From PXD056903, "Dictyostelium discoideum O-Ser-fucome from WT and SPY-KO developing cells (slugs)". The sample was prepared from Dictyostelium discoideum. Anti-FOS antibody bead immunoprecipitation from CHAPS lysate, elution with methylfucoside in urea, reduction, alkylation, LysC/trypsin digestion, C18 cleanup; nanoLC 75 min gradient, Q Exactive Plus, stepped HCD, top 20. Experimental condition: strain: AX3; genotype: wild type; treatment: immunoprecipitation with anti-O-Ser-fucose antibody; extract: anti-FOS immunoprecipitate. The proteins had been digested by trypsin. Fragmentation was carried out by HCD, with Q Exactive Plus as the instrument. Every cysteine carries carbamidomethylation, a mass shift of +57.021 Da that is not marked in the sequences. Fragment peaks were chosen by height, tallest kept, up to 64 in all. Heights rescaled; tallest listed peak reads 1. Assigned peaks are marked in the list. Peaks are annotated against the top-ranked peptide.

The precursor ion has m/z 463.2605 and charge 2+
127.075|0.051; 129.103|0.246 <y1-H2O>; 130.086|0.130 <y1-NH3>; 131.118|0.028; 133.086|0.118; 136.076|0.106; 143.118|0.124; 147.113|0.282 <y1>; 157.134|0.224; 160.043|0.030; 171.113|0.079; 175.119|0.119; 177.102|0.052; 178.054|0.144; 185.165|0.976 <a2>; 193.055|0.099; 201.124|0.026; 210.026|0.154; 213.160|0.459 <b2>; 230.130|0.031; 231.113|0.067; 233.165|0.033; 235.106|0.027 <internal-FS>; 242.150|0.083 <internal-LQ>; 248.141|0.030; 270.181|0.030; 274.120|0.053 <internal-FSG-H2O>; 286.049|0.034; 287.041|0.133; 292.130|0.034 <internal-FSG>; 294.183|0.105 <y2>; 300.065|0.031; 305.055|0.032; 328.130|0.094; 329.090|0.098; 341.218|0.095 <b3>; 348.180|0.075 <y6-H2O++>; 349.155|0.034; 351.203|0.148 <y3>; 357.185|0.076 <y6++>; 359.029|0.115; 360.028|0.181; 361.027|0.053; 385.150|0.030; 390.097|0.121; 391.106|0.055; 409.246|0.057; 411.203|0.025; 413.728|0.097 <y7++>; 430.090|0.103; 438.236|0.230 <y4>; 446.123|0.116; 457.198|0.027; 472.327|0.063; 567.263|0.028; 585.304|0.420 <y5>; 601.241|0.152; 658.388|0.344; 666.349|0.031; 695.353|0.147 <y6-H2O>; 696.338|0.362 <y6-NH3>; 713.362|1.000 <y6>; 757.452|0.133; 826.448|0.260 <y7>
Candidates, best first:
* VLQFSGFK (firm, 99%)
PTMs: none | Molecular formula: C45H68N10O11 | Theoretical neutral mass: 924.5069 Da | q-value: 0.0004 | Species: Dictyostelium discoideum | Neutral mass: 924.506 Da